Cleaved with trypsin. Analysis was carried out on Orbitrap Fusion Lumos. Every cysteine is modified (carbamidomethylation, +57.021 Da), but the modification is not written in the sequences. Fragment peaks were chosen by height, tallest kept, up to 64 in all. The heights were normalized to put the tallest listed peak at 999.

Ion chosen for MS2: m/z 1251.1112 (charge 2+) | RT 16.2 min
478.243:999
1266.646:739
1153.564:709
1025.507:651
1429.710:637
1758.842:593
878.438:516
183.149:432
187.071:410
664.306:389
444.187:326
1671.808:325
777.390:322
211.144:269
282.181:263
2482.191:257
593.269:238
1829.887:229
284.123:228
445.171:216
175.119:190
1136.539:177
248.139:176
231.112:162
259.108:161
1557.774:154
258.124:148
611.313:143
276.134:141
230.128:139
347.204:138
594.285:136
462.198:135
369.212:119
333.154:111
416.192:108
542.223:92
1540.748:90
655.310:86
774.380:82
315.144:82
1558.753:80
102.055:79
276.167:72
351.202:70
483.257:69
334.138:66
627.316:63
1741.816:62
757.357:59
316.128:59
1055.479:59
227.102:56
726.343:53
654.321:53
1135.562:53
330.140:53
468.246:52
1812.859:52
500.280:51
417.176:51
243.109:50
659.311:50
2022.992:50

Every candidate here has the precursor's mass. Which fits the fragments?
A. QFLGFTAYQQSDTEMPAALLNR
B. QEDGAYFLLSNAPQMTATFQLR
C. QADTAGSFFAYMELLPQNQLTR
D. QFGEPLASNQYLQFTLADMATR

D

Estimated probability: 0.99
Identified fragments:
imm(E): 102.055
y1: 175.119
PL-CO internal: 183.149
GE internal: 187.071
PL internal: 211.144
EP internal: 227.102
NQ internal: 243.109
a2: 248.139
b2-H2O: 258.124
b2-NH3: 259.108
b2: 276.134
y2: 276.167
PLA internal: 282.181
GEP internal: 284.123
b3-H2O: 315.144
b3-NH3: 316.128
SNQ internal: 330.140
b3: 333.154
FGE internal: 334.138
y3: 347.204
PLAS internal: 369.212
b4-H2O: 444.187
b4-NH3: 445.171
b4: 462.198
y4: 478.243
PLASN internal: 483.257
b5-NH3: 542.223
y5: 593.269
PLASNQ internal: 611.313
b6-H2O: 654.321
b6-NH3: 655.310
y6: 664.306
b7-NH3: 726.343
y7: 777.390
y8: 878.438
y9: 1025.507
b10-NH3: 1055.479
y10-H2O: 1135.562
y10-NH3: 1136.539
y10: 1153.564
y11: 1266.646
y12: 1429.710
y13-NH3: 1540.748
y13: 1557.774
y14: 1671.808
y15-NH3: 1741.816
y15: 1758.842
y16-NH3: 1812.859
y16: 1829.887
y18-NH3: 2022.992